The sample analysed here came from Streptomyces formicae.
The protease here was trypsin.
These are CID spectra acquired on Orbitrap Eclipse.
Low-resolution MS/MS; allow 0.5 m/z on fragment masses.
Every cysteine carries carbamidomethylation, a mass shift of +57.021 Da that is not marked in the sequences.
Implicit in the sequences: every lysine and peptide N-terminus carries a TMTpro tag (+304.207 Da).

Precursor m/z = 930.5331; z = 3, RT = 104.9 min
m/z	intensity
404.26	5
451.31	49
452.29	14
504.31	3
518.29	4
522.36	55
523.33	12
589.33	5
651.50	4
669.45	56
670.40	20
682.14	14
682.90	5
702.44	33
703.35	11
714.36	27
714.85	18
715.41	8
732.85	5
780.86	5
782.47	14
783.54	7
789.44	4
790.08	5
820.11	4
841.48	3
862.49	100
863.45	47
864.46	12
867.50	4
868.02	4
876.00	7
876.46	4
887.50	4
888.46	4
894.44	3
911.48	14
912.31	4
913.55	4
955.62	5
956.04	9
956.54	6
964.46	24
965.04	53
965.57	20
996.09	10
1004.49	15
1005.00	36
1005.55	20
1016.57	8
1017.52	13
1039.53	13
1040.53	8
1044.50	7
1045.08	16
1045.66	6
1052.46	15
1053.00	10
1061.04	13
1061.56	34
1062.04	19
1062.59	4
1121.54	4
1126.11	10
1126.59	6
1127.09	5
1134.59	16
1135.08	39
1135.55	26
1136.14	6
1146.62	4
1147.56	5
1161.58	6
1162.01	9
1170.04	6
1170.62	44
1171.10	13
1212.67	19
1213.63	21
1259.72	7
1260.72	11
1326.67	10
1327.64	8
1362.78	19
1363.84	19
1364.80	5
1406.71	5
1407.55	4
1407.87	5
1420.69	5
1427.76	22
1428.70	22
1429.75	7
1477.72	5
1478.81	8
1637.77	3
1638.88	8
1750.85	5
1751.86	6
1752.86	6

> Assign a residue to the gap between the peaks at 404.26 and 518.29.
Peak-to-peak difference 114.03; matches asparagine (N), residue mass 114.04.

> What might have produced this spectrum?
{"VNALCPGPVNTPLLQELFAK": "99%"}

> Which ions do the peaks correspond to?
404.26 b1, 451.31 y1, 452.29 y1 iso1, 504.31 y2-H2O, 518.29 b2, 522.36 y2, 523.33 y2 iso1, 589.33 b3, 651.50 y3-H2O, 669.45 y3, 670.40 y3 iso1, 682.14 y9++, 702.44 b4, 703.35 b4 iso1, 714.36 b11++, 782.47 y4, 783.54 y4 iso1, 789.44 y11++, 862.49 b5, 863.45 b5 iso1, 876.00 b14++, 887.50 y13++, 911.48 y5, 912.31 y5 iso1, 955.62 y15-H2O++, 965.04 y15++, 1005.00 b16++, 1016.57 b7, 1039.53 y6, 1040.53 y6 iso1, 1045.08 y16++, 1061.56 b17++, 1126.11 b18-H2O++ or b18-NH3++, 1135.08 b18++, 1170.62 b19++, 1212.67 b9, 1326.67 b10, 1327.64 b10 iso1, 1362.78 y9, 1363.84 y9 iso1, 1427.76 b11, 1428.70 b11 iso1, 1637.77 b13, 1750.85 b14, 1751.86 b14 iso1

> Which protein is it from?
3-oxoacyl-ACP reductase (J4032_23785, A0ABY3WR21), residues 185 to 204 (shared; other genes: 1).

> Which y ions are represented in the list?
y1, y2, y3, y4, y5, y6, y9, y11, y13, y15 and y16.

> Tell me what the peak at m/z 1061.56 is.
m/z 1061.56 is b17++: the first 17 residues (VNALCPGPVNTPLLQEL), charge 2+.